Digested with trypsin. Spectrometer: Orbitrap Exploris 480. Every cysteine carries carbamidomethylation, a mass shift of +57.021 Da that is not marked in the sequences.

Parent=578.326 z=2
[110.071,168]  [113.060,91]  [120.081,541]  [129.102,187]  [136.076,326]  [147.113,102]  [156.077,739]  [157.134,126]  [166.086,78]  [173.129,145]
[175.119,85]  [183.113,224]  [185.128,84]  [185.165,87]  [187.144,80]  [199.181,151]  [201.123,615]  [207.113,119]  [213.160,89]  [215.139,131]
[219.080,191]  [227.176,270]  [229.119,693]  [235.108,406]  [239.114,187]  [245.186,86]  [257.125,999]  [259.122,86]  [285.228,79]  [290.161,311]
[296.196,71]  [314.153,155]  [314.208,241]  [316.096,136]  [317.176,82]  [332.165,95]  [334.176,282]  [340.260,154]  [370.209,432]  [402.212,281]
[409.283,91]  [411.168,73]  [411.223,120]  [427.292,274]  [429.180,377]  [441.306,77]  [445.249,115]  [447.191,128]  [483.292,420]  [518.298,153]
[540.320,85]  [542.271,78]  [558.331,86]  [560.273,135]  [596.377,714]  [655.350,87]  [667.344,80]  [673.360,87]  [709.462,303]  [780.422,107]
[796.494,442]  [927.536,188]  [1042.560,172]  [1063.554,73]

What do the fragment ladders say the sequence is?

The 2+ precursor ion, m/z 578.326, has neutral mass 1154.637 Da.

From the C-terminus, the y series, with water plus one proton (19.018) as its origin:
y1 156.077: +137.059 = H
y2 257.125: +101.048 = T
y3 370.209: +113.084 = L/I
y4 483.292: +113.083 = L/I
y5 596.377: +113.085 = L/I
y6 709.462: +113.085 = L/I
y7 796.494: +87.032 = S
y8 927.536: +131.042 = M
y9 1042.560: +115.024 = D
Difference between MH+ and the last y ion: 113.08 = L/I

Take a proton (1.007) as the start and read the b series from the N-terminus:
b2 229.119: +228.112 = possibly D + L/I, or E + V, or M + P
b4 447.191: +218.072 = possibly A + M(+15.99), or M + S
b5 560.273: +113.082 = L/I
b6 673.360: +113.087 = L/I

The sequence assigned to this spectrum is LDMSIILITH, and its computed mass is 1154.637 Da. The masses do not tell L from I, so that choice is not read from the ladders.

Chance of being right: 99%
Ion assignments: 110.07 = H immonium, 156.08 = y1, 187.14 = internal-IT-CO, 199.18 = internal-II-CO, 201.12 = a2, 215.14 = internal-IT, 219.08 = internal-MS, 227.18 = internal-II, 229.12 = b2, 239.11 = y2-H2O, 257.13 = y2, 296.20 = internal-SII-H2O, 314.21 = internal-SII, 332.17 = a3, 340.26 = internal-IIL, 370.21 = y3, 427.29 = internal-SIIL, 429.18 = b4-H2O, 441.31 = internal-ILIT, 445.25 = internal-MSII, 447.19 = b4, 483.29 = y4, 560.27 = b5, 596.38 = y5, 655.35 = b6-H2O, 673.36 = b6, 709.46 = y6, 796.49 = y7, 927.54 = y8, 1042.56 = y9